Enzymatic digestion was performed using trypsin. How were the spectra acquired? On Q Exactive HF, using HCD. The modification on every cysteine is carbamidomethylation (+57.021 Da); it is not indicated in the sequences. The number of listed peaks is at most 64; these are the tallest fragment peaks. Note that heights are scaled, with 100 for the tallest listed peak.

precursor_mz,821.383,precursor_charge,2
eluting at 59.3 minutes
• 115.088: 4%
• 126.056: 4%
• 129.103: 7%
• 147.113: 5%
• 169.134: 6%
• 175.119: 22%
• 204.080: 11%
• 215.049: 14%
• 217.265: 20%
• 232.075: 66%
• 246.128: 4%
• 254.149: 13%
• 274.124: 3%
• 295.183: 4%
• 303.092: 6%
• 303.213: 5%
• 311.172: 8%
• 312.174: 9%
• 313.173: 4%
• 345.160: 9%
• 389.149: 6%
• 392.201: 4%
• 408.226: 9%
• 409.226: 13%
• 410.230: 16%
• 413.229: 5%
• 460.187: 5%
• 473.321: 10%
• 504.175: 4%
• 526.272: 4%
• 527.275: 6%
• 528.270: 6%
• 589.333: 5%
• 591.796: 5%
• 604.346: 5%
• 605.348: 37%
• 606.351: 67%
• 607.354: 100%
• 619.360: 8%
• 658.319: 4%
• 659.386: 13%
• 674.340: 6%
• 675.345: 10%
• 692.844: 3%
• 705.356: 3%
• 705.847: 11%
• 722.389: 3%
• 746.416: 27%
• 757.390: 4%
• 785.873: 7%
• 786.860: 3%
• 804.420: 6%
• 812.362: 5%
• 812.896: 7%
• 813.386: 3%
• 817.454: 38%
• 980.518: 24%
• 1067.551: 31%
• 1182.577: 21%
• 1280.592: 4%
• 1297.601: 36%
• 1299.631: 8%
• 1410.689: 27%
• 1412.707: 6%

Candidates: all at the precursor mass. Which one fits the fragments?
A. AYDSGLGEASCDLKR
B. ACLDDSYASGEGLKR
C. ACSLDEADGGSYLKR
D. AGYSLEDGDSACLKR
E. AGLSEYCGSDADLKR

Selected: B, ACLDDSYASGEGLKR. For the b and y ions, the match counts are 3 for A, 17 for B, 6 for C, 3 for D and 4 for E.

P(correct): 99%
Ions assigned: 175.119 (y1+), 303.213 (y2+), 473.321 (y4+), 659.386 (y6+), 746.416 (y7+), 817.454 (y8+), 409.226 (y8++), 980.518 (y9+), 1067.551 (y10+), 1182.577 (y11+), 591.796 (y11++), 1297.601 (y12+), 1410.689 (y13+), 705.847 (y13++), 232.075 (b2+), 345.160 (b3+), 460.187 (b4+), 204.080 (a2+), 246.128 (internal-CL-CO), 274.124 (internal-CL), 389.149 (internal-CLD), 504.175 (internal-CLDD)